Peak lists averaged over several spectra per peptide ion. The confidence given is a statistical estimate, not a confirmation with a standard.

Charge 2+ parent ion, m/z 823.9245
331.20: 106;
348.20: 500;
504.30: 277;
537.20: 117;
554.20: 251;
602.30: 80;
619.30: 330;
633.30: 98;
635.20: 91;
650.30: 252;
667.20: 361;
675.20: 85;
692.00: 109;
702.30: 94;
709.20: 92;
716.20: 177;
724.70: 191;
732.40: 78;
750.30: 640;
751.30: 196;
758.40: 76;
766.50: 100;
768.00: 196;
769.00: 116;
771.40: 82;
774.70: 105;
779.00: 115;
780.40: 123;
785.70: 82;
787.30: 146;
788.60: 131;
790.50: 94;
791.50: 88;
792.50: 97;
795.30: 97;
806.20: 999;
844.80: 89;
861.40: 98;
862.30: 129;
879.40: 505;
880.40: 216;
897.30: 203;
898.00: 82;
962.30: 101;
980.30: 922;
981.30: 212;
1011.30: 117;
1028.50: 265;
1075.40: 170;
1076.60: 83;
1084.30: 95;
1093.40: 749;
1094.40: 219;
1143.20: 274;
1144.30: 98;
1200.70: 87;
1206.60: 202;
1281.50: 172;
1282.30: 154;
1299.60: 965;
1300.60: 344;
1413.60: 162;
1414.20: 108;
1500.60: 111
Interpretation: VVNQLLTEMDGVNSK [high]
Elemental formula: C69H119N19O25S
Bonds covered: 12 of 14
Protein: Cell division cycle protein 48 (cdc48, Q9P3A7)
Residues: 619-633
Order not fixed by the main ion series: N3-Q4
Fragment matches:
348.20 y3
504.30 y5
619.30 y6
750.30 y7
879.40 y8
980.30 y9
1093.40 y10
1206.60 y11
724.70 y13^2
554.20 b5
667.20 b6
897.30 b8
1028.50 b9
1200.70 b11
1299.60 b12
1413.60 b13
1500.60 b14
331.20 y3-NH3
602.30 y6-NH3
732.40 y7-H2O
861.40 y8-H2O
862.30 y8-NH3
962.30 y9-H2O
1075.40 y10-H2O
537.20 b5-NH3
650.30 b6-NH3
1281.50 b12-H2O
751.30 y7 13C
981.30 y9 13C
1076.60 y10-H2O 13C
1094.40 y10 13C
1282.30 b12-H2O 13C
1300.60 b12 13C

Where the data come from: Source organism: Schizosaccharomyces pombe. Fragmentation was carried out by CID. Low-resolution MS/MS; allow 0.5 m/z on fragment masses.